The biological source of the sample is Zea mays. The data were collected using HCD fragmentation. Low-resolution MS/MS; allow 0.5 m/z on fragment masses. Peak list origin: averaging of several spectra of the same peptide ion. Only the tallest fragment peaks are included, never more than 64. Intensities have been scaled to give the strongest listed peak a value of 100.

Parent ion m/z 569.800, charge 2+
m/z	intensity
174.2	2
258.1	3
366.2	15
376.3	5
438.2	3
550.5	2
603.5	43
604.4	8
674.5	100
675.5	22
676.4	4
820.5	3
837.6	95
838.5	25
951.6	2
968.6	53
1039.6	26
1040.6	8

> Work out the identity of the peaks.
[(603.5, "y5+"), (604.4, "y5+ iso1"), (674.5, "y6+"), (675.5, "y6+ iso1"), (820.5, "y7-NH3+"), (837.6, "y7+"), (838.5, "y7+ iso1"), (951.6, "y8-NH3+"), (968.6, "y8+"), (1039.6, "y9+"), (1040.6, "y9+ iso1")]

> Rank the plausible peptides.
  VAMYAIDSLR - 0.99

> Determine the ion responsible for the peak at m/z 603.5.
m/z 603.5 represents y5+, namely the last 5 residues (IDSLR), charge 1+.

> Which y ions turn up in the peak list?
y5, y6, y7, y8 and y9.